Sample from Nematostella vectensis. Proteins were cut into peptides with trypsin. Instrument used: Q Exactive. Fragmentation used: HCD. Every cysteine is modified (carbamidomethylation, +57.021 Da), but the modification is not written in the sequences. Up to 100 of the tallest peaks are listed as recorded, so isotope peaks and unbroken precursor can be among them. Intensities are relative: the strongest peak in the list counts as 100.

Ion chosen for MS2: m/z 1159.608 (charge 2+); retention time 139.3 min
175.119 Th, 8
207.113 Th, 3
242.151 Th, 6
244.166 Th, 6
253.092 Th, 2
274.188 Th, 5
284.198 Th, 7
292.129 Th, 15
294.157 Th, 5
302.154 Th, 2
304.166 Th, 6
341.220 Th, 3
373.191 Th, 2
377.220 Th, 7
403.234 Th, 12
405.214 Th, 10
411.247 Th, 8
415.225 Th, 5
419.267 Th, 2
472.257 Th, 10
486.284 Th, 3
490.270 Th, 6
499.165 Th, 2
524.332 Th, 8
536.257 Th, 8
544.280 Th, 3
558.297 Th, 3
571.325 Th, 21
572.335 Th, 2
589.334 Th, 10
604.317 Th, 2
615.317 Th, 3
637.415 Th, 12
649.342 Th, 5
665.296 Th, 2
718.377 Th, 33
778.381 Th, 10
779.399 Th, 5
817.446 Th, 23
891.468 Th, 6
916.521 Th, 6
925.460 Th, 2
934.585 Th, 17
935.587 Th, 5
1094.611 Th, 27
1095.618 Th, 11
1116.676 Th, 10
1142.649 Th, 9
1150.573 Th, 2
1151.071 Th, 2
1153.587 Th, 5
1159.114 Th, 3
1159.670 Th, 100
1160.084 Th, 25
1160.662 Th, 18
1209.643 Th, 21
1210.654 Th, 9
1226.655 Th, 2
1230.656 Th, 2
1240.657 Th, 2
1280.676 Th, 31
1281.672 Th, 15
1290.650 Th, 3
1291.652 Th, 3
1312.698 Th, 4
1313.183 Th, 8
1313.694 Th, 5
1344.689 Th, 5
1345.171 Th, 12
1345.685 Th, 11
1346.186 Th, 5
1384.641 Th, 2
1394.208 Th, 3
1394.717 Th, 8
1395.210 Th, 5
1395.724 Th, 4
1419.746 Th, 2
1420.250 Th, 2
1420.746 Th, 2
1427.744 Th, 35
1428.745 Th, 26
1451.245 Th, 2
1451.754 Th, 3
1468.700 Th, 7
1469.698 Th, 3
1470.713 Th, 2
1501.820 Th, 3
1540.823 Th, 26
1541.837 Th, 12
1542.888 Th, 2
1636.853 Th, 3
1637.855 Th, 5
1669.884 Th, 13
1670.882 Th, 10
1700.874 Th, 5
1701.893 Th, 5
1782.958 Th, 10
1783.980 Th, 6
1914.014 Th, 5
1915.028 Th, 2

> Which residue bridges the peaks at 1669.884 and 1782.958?
Subtraction gives 113.074, which matches the residue mass of leucine or isoleucine (L/I) (113.084).

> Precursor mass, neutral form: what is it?
Computed: 2317.201 Da. Method: (m/z − 1.00728) × 2.

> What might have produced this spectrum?
AYGLMLELFADCPTVLLHVR
Confidence in the match: confident, 99%
Lower-ranked matches: n/a

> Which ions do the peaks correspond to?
{"175.12": "y1", "207.11": "a2", "274.19": "y2", "292.13": "b3", "302.15": "internal-GLM", "377.22": "a4", "405.21": "b4", "411.25": "y3", "524.33": "y4", "536.26": "b5", "637.42": "y5", "649.34": "b6", "778.38": "b7", "891.47": "b8", "934.59": "y8", "935.59": "y8 isotope", "1094.61": "y9", "1095.62": "y9 isotope", "1209.64": "y10", "1210.65": "y10 isotope", "1280.68": "y11", "1281.67": "y11 isotope", "1384.64": "b12", "1427.74": "y12", "1428.75": "y12 isotope", "1540.82": "y13", "1541.84": "y13 isotope", "1669.88": "y14", "1670.88": "y14 isotope", "1782.96": "y15", "1914.01": "y16", "1915.03": "y16 isotope"}

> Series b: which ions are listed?
b3, b4, b5, b6, b7, b8 and b12.